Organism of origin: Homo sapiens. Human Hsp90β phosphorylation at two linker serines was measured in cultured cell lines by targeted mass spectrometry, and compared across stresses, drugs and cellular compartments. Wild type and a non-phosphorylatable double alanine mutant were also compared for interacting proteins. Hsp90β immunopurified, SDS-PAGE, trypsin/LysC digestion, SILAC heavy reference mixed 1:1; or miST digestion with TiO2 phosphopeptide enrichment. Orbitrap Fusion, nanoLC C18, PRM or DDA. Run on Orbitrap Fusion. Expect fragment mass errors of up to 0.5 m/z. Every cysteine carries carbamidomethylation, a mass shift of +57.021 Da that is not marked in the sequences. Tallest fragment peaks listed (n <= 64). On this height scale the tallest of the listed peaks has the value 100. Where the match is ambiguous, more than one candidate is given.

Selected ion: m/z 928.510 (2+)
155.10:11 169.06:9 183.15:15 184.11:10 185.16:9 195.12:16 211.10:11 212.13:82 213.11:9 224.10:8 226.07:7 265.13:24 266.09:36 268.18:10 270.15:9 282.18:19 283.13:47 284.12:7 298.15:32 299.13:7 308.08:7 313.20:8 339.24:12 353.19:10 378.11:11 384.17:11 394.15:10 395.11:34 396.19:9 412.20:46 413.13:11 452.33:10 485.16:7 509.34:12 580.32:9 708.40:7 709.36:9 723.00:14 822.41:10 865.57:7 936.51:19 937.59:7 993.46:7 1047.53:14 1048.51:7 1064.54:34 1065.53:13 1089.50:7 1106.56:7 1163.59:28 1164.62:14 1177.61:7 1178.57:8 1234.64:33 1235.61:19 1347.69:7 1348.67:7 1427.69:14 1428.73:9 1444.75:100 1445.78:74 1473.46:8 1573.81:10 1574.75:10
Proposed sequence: NPAEPIAVQNNQQLALK(+8.01) - 0.99
Modified residues: a heavy SILAC label on K17; Calculated mass: 1855.0043 Da; Share of listed intensity explained: 75%; Taxon: Homo sapiens; Order not fixed by the main ion series: N1-P2
Assignments: 155.10 = y1+ | 195.12 = b2-NH3+ | 212.13 = b2+ | 265.13 = b3-H2O+ | 266.09 = b3-NH3+ | 268.18 = y2+ | 283.13 = b3+ | 339.24 = y3+ | 384.17 = a4+ | 394.15 = b4-H2O+ | 395.11 = b4-NH3+ | 396.19 = b4-NH3+ iso1 | 412.20 = b4+ | 413.13 = b4+ iso1 | 452.33 = y4+ | 509.34 = b5+ | 580.32 = y5+ | 708.40 = y6+ | 723.00 = y13++ | 822.41 = y7+ | 936.51 = y8+ | 937.59 = y8+ iso1 | 1047.53 = y9-NH3+ | 1048.51 = y9-NH3+ iso1 | 1064.54 = y9+ | 1065.53 = y9+ iso1 | 1163.59 = y10+ | 1164.62 = y10+ iso1 | 1234.64 = y11+ | 1235.61 = y11+ iso1 | 1347.69 = y12+ | 1348.67 = y12+ iso1 | 1444.75 = y13+ | 1445.78 = y13+ iso1 | 1573.81 = y14+ | 1574.75 = y14+ iso1